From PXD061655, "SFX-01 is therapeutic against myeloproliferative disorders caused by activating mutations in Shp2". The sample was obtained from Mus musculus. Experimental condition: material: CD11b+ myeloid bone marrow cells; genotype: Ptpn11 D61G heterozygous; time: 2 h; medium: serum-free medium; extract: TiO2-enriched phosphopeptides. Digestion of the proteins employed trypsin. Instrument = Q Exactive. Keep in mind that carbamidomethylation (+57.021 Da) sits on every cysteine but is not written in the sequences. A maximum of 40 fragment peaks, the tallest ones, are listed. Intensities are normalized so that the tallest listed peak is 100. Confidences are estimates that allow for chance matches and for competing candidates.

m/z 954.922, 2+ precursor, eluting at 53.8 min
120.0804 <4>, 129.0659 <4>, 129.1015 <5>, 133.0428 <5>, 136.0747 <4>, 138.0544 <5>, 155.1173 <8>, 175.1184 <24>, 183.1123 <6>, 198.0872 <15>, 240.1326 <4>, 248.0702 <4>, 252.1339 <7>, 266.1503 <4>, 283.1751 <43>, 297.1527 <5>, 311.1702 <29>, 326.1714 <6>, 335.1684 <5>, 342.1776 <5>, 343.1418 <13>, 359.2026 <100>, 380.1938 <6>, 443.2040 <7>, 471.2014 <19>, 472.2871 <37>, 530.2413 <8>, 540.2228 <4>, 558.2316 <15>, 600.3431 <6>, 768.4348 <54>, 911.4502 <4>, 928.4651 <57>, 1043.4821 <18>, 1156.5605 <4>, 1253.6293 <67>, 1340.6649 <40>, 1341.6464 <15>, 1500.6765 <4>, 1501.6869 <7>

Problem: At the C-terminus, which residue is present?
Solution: R = arginine.

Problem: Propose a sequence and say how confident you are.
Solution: AGS[Phospho]LCSPLDCPAQLPSR
Probability: 0.99

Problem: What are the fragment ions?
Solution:
- y3+, 359.20
- y11+, 1253.63
- y8+, 928.47
- y7+, 768.43
- y12+, 1340.66
- y4+, 472.29
- b4-H3PO4+, 311.17
- y1+, 175.12
- b5-H3PO4+, 471.20
- y9+, 1043.48
- b3-H3PO4+, 198.09
- b6-H3PO4+, 558.23
- y13+ 13C, 1501.69
- int PLD, 326.17
- y5+, 600.34
- imm(C(cam)), 133.04
- int PAQ, 297.15
- y3-NH3+, 342.18
- y13+, 1500.68
- y10+, 1156.56
- b2+, 129.07
- int CS, 248.07
- y8-NH3+, 911.45

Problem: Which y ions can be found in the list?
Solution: y1, y3, y4, y5, y7, y8, y9, y10, y11, y12 and y13.

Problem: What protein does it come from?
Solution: Phosphoinositide 3-kinase regulatory subunit 5 (Pik3r5, Q5SW28), residues 449 to 465.